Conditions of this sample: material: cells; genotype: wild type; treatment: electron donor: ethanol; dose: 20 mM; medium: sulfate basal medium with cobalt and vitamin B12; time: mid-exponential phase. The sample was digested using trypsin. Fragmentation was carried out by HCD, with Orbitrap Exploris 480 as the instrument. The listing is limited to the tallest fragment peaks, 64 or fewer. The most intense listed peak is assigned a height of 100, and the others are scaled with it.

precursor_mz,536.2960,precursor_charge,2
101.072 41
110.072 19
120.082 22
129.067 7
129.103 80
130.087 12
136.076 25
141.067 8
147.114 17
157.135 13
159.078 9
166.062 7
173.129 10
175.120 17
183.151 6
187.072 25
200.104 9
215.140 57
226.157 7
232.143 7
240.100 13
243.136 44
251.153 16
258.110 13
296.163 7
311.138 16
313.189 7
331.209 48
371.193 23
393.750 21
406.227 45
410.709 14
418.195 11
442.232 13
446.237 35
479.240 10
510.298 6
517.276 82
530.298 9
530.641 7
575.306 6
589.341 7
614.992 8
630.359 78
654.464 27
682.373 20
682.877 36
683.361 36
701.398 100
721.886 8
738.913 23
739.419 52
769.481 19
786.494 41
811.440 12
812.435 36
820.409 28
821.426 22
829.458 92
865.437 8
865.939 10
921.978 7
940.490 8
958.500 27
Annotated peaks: 175.120 = y1 +R, 232.143 = y2 +G, 331.209 = y3 +V, 446.237 = y4 +D, 517.276 = y5 +A, 630.359 = y6 +L, 701.398 = y7 +A, 829.458 = y8 +Q, 958.500 = y9 +E, 243.136 = b2 +IE, 371.193 = b3 +Q, 442.232 = b4 +A, 811.440 = y8-H2O, 812.435 = y8-NH3, 406.227 = y8-H2O++, 940.490 = y9-H2O, 215.140 = a2, 159.078 = int AD-CO, 187.072 = int AD, 200.104 = int QA, 240.100 = int EQ-H2O, 258.110 = int EQ, 313.189 = int QAL, 101.072 = Imm-Q
Ranking:
1) IEQALADVGR	very strong, 99%
Elemental formula: C45H78N14O16 | Calculated monoisotopic mass: 1070.5720 Da | Error: +5.1 ppm | Backbone bonds with an ion: 9 of 9 | From protein: PLP-dependent aminotransferase family protein (C3Y92_15435, A0A4P6HNA6) | Residues: 463-472 | Stretches of unproven order: none